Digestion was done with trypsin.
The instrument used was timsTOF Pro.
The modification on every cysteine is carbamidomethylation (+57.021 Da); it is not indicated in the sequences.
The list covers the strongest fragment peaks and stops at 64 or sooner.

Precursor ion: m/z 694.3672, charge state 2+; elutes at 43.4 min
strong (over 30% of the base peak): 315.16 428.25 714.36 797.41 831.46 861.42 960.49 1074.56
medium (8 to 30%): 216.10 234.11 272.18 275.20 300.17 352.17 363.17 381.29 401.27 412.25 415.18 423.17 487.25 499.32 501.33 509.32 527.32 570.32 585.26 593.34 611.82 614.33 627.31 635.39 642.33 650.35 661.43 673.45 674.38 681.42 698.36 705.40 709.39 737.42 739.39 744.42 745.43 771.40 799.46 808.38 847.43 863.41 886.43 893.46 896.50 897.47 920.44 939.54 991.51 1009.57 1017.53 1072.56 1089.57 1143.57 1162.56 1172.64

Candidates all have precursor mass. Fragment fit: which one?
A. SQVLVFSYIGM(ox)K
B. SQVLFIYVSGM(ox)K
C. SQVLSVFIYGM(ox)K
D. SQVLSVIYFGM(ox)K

Answer: A

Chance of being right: 99%
Ion assignments: 216.10 (b2+); 315.16 (b3+); 428.25 (b4+); 499.32 (a5+); 527.32 (b5+); 627.31 (y5+); 650.35 (y6-CH4SO+); 674.38 (b6+); 714.36 (y6+); 861.42 (y7+); 960.49 (y8+); 1009.57 (y9-CH4SO+); 1172.64 (y10+)